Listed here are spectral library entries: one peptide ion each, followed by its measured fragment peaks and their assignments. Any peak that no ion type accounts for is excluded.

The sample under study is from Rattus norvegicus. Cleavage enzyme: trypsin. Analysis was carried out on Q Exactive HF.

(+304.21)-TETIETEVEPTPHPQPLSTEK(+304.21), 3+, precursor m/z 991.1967
110.071	4	immonium H
171.113	2	internal PT-CO
198.123	2	internal PQ-CO
199.107	2	internal PT
207.124	11	internal PH-CO
226.118	8	internal PQ
235.119	10	internal PH
305.214	3	intact tag
406.261	5	b1
433.219	4	internal PTPH
451.319	9	y1
460.230	3	internal PHPQ
535.304	6	b2
580.362	5	y2
618.341	1	b3-H2O
636.352	9	b3
658.331	2	internal PTPHPQ
681.410	7	y3
721.441	2	a4
731.425	3	b4-H2O
749.436	15	b4
768.442	13	y4
878.479	17	b5
881.526	3	y5
960.570	2	y6-H2O
961.515	7	b6-H2O
978.579	52	y6
979.526	3	b6
1080.574	2	a7
1089.616	2	y7-NH3
1090.556	11	b7-H2O
1106.637	2	y7
1108.569	21	b7
1185.682	2	y8-H2O
1186.665	2	y8-NH3
1189.626	2	b8-H2O
1203.690	49	y8
1207.637	18	b8
1308.685	2	a9
1318.670	2	b9-H2O
1322.739	2	y9-H2O
1336.680	29	b9
1340.749	5	y9
1433.734	1	b10
1437.802	22	y10
1516.770	2	b11-H2O
1534.781	6	b11
1538.855	2	y11
1617.891	4	y12-H2O
1635.901	23	y12
1740.896	8	a13
1746.934	4	y13-H2O
1750.881	2	b13-H2O
1764.945	2	y13
1768.891	18	b13
1864.013	3	y14
1865.945	1	b14
1966.011	5	a15
1975.992	2	b15-H2O
1994.002	12	b15
2204.138	3	b17
2223.146	3	y17
2437.276	2	y19
2521.267	2	b20
2566.324	2	y20
2971.575	100	precursor
Probability correct: 99%

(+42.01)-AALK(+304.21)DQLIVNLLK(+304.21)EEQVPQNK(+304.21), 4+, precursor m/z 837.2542
185.092	6	b2
198.124	2	internal PQ-CO
214.118	2	internal VN
226.119	6	internal PQ
244.093	4	internal DQ
270.181	3	a3
298.176	10	b3
305.214	7	intact tag
327.203	3	internal IVN
357.176	2	internal DQL
440.286	2	internal LIVN
451.320	11	y1
546.393	4	internal LK(+304.21)
548.337	7	y2-NH3
562.352	2	internal K(+304.21)E
565.363	21	y2
617.430	3	internal ALK(+304.21)
661.421	3	internal LK(+304.21)D
675.441	2	internal LK(+304.21)E
676.395	15	y3-NH3
691.394	3	internal K(+304.21)EE
693.421	6	y3
730.478	30	b4
732.456	5	internal ALK(+304.21)D
773.449	8	y4-NH3
773.520	3	internal NLLK(+304.21)
790.474	100	y4
804.479	3	internal LK(+304.21)EE
819.453	6	internal K(+304.21)EEQ
845.505	16	b5
889.540	8	y5
973.563	26	b6
1017.602	2	y6
1058.656	2	a7
1068.637	2	b7-H2O
1086.648	52	b7
1199.733	17	b8
1275.688	2	y8
1298.801	6	b9
1412.843	2	b10
1525.928	17	b11
1707.989	7	y9
1821.073	8	y10
1934.158	3	y11
2030.175	2	y12-H2O
2048.200	7	y12
2071.314	6	b13
2130.250	2	y13-NH3
2147.269	7	y13
2200.360	5	b14
2260.348	7	y14
2329.400	7	b15
2373.438	1	y15
2457.459	15	b16
2528.533	2	a17
2556.526	5	b17
Probability correct: 99%

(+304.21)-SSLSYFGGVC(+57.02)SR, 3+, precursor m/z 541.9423
112.087	1	immonium R-NH3
120.081	83	immonium F
136.076	93	immonium Y
158.092	3	y1-NH3
175.119	8	y1
177.102	2	internal FG-CO
205.097	4	internal FG
214.118	1	internal GGV
220.075	1	internal C(+57.02)S-CO
223.108	7	internal SY-CO
245.124	2	y2-NH3
248.070	2	internal C(+57.02)S
251.103	1	internal SY
262.118	3	internal FGG
262.151	4	y2
305.214	4	intact tag
317.127	1	internal GVC(+57.02)
374.149	1	internal GGVC(+57.02)
392.246	7	b1
405.155	9	y3-NH3
422.181	13	y3
451.284	2	a2
461.268	6	b2-H2O
479.278	26	b2
521.250	5	y4
561.245	1	y5-NH3
564.367	8	a3
574.352	3	b3-H2O
578.271	23	y5
592.362	23	b3
617.282	2	y6-H2O
618.266	3	y6-NH3
635.293	100	y6
651.399	6	a4
661.384	51	b4-H2O
679.394	51	b4
765.333	2	y7-NH3
782.361	48	y7
814.462	10	a5
824.447	11	b5-H2O
842.457	18	b5
945.424	7	y8
1032.456	4	y9
1103.571	1	b8
Probability correct: 99%

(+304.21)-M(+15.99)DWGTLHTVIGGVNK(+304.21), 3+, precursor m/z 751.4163
110.071	100	immonium H
159.092	3	immonium W
221.103	6	internal HT-H2O
223.155	3	internal LH-CO
239.114	10	internal HT
251.150	3	internal LH
305.215	14	intact tag
338.183	3	internal HTV
451.320	26	y1
503.279	12	b2-CH4SO
565.363	29	y2
567.279	13	b2
664.432	8	y3
689.360	3	b3-CH4SO
721.454	20	y4
725.362	3	a3
746.379	5	b4-CH4SO
753.356	8	b3
761.451	4	y5-NH3
778.475	75	y5
810.378	8	b4
847.427	20	b5-CH4SO
883.429	3	a5
891.558	47	y6
893.415	16	b5-H2O
911.425	33	b5
960.512	31	b6-CH4SO
990.628	19	y7
996.516	7	a6
1006.497	11	b6-H2O
1024.510	45	b6
1091.675	16	y8
1097.569	19	b7-CH4SO
1143.559	3	b7-H2O
1161.568	32	b7
1198.618	25	b8-CH4SO
1210.724	5	y9-H2O
1228.734	7	y9
1234.622	8	a8
1244.606	44	b8-H2O
1262.616	33	b8
1297.685	7	b9-CH4SO
1333.688	4	a9
1343.675	14	b9-H2O
1361.693	5	b9
1410.768	4	b10-CH4SO
Probability correct: 99%